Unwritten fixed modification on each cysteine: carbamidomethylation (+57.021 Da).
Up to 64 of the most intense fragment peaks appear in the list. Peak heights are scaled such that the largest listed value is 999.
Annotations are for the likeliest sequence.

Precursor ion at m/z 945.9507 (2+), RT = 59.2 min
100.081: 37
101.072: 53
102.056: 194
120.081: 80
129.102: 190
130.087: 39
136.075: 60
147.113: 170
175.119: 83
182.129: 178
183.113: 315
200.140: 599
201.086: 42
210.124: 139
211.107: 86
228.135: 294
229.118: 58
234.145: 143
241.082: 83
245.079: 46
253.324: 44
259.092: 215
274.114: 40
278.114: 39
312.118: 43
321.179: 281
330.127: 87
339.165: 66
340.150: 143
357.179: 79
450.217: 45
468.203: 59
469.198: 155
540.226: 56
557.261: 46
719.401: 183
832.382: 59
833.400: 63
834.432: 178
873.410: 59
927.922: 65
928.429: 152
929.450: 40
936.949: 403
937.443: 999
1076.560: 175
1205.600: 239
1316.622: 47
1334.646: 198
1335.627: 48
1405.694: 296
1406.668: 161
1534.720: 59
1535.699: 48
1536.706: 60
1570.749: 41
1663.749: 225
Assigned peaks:
y(1) +K	147.113
y(2) +S	234.145
y(3) +S	321.179
y(4) +E	450.217
y(6) +RL	719.401
y(7) +D	834.432
y(9) +EI	1076.560
y(10) +E	1205.600
y(11) +E	1334.646
y(12) +A	1405.694
y(13) +E	1534.720
y(14) +E	1663.749
y(14)^2	832.382
b(2) +QV	228.135
b(3) +E	357.179
b(5) +EA	557.261
b(13)	1570.749
y(1)-H2O	129.102
y(1)-NH3	130.087
y(11)-H2O	1316.622
y(15)-NH3^2	873.410
b(2)-H2O	210.124
b(2)-NH3	211.107
b(3)-H2O	339.165
b(3)-NH3	340.150
b(4)-H2O	468.203
b(4)-NH3	469.198
b(5)-NH3	540.226
a(1)	101.072
a(2)	200.140
p-H2O^2	936.949
p-NH3^2	937.443
internal-EA	201.086
internal-VE	229.118
internal-EE-H2O	241.082
internal-EE	259.092
internal-EEA-H2O	312.118
internal-EEA	330.127
Imm-E	102.056
Peptide call: QVEEAEEEIDRLESSK
Match probability: 0.99
Mods: none; Elemental formula: C77H127N21O34; Precursor mass error: +0.7 ppm; Explained intensity: 81%; Taxon: Homo sapiens; Residues whose order the peaks leave open: Q1-V2, E8-I9, R11-L12

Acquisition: Organism: Homo sapiens. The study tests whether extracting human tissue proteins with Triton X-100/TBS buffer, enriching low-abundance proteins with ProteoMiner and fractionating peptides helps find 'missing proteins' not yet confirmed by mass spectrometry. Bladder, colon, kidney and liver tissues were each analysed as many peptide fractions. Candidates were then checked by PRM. Sample conditions: material: kidney tissue; method: LC-MS/MS, Q Exactive HF. The digestion used trypsin. Fragmentation was carried out by HCD.